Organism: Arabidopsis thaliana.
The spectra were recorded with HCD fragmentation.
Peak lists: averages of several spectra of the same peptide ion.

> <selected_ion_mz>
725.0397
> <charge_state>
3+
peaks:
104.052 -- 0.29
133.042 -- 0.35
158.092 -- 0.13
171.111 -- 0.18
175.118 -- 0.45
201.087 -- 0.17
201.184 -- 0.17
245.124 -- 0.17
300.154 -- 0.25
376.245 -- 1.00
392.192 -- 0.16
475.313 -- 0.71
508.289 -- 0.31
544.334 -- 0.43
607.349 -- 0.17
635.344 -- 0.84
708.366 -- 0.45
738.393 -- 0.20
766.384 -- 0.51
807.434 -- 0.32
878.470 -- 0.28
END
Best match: (+304.21)-AVC(+57.02)MISNNTAVAEVFSR
Reliability: confident
Modifications: an iTRAQ 8-plex tag on the N-terminus and carbamidomethylation on C3; Chemical formula: C85[13C]7H153N26[15N]O29S2; Intensity explained: 92%; Backbone bonds with an ion: 9 of 16; Residues whose order the peaks leave open: I5-T9, A12-E13, V14-S16
Annotated peaks:
  104.052 Imm-M
  133.042 Imm-C(cam)
  158.092 y1-NH3
  171.111 int. AV
  175.118 y1
  201.087 int. AE
  245.124 y2-NH3
  300.154 int. VAE
  376.245 b1
  392.192 y3-NH3
  475.313 b2
  508.289 y4
  607.349 a3
  635.344 b3
  708.366 y6
  738.393 a4
  766.384 b4
  807.434 y7
  878.470 y8